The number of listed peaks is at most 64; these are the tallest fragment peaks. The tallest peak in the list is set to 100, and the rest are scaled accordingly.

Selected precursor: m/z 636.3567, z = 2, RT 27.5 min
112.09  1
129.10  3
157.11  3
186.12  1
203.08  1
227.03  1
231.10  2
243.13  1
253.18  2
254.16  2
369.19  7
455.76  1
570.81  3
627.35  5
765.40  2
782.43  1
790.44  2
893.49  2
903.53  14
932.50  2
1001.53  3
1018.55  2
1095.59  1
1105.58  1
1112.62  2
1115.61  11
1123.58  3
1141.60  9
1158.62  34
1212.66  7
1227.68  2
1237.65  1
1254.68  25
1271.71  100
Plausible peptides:
* RPDSRLGKTEL, 99%
PTMs: none
Calculated mass: 1270.6993 Da
Precursor error: -0.4 ppm
Matched intensity: 61%
Cleavages seen: 6 of 10
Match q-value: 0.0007
Interpreted peaks: 1271.71 [p], 903.53 [y8], 1115.61 [y10], 369.19 [b3], 627.35 [p-H2O 2+], 1123.58 [b10-NH3], 570.81 [b10 2+], 1001.53 [y9-NH3], 254.16 [b2], 765.40 [b7-NH3], 893.49 [b8-NH3], 1018.55 [y9], 455.76 [b8 2+], 782.43 [b7], 243.13 [y2-H2O], 112.09 [imm R-NH3]

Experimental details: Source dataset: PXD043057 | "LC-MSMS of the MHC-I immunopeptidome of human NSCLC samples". Species of origin: Homo sapiens. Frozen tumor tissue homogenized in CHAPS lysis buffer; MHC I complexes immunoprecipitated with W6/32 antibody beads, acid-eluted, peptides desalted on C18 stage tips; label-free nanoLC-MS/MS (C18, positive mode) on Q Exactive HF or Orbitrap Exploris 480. A protease was not used on the sample before the peptides were measured.